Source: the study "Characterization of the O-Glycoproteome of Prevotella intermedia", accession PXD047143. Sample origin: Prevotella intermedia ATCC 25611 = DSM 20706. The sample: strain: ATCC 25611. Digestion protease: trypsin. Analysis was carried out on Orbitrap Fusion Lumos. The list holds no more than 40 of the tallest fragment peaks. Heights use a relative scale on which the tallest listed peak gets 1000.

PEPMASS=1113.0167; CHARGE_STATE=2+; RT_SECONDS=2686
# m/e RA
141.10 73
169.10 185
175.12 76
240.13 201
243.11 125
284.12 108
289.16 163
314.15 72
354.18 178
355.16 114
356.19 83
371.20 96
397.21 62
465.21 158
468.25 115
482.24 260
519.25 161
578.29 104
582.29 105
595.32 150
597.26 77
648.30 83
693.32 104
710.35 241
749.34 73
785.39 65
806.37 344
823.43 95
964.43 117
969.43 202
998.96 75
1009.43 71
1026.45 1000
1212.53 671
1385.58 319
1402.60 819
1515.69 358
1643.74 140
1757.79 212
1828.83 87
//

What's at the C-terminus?
R (arginine).

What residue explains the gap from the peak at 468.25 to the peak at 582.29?
Measured gap 114.04 versus residue mass 114.04: a match to asparagine (N).

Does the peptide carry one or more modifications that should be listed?
Yes, this peptide carries oxidation to kynurenine on W9.

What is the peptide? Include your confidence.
{"IDPAANQIW[Trp->Kynurenin]WGYGTETENR": "90%"}

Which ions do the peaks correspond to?
- 141.10: int(PA-CO)
- 169.10: int(PA)
- 175.12: y1
- 240.13: int(PAA)
- 243.11: int(NQ)
- 284.12: int(DPA)
- 289.16: y2
- 314.15: int(ANQ)
- 354.18: int(PAAN)
- 355.16: int(DPAA)
- 356.19: int(NQI)
- 397.21: b4
- 468.25: b5
- 482.24: int(PAANQ)
- 519.25: y4
- 582.29: b6
- 595.32: int(PAANQI)
- 648.30: y5
- 693.32: b7-NH3
- 710.35: b7
- 749.34: y6
- 806.37: y7
- 823.43: b8
- 969.43: y8
- 998.96: y17++
- 1009.43: y9-NH3
- 1026.45: y9
- 1212.53: y10
- 1385.58: y11-NH3
- 1402.60: y11
- 1515.69: y12
- 1643.74: y13
- 1757.79: y14
- 1828.83: y15

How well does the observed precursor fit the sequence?
Error in ppm: +0.2 (calculated m/z 1113.0165).

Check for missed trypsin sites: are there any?
No missed sites.

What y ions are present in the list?
y1, y2, y4, y5, y6, y7, y8, y9, y10, y11, y12, y13, y14, y15 and y17.

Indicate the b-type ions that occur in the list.
b4, b5, b6, b7 and b8.